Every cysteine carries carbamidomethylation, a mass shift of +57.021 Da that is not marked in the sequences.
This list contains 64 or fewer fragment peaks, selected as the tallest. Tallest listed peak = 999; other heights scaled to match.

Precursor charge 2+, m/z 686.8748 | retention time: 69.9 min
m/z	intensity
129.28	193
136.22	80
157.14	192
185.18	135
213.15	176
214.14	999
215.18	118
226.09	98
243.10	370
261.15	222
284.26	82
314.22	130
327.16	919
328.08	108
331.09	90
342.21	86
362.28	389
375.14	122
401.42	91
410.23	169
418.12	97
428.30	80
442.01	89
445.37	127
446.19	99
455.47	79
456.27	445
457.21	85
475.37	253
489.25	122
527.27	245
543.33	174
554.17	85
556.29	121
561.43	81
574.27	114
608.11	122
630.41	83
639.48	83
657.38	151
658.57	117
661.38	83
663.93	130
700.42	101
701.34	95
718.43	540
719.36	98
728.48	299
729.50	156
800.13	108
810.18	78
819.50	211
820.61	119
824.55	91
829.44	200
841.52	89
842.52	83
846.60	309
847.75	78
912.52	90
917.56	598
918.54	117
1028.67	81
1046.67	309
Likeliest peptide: [+43.0058]-AVLEAQGSVLTNK
Probability correct: 90%
Modifications: carbamylation on the N-terminus
Formula: C58H101N17O21
Calculated monoisotopic mass: 1371.7358 Da
Error: -0.5 ppm
Matched intensity: 56%
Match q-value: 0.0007
Taxon: Methylorubrum extorquens
Precursor neutral mass: 1371.735 Da
Order taken from the database: A1-V2, N12-K13
Matched peaks: y2 (261.15) | y3 (362.28) | y4 (475.37) | y5 (574.27) | y6 (661.38) | y7 (718.43) | y8 (846.60) | y9 (917.56) | y10 (1046.67) | b2 (214.14) | b3 (327.16) | b4 (456.27) | b5 (527.27) | y2-H2O (243.10) | y7-H2O (700.42) | y8-NH3 (829.44) | a4 (428.30) | b4 isotope (457.21) | y7 isotope (719.36) | y8 isotope (847.75) | y9 isotope (918.54)

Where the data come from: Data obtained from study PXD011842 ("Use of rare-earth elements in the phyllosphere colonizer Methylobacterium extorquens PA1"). The biological material was derived from Methylorubrum extorquens PA1. Sample conditions: strain: PA1; material: bacterial cells. Protein cleavage by trypsin. The spectra come from Orbitrap Fusion, and fragmentation was by HCD. Fragment masses are of low resolution, good to about 0.5 m/z.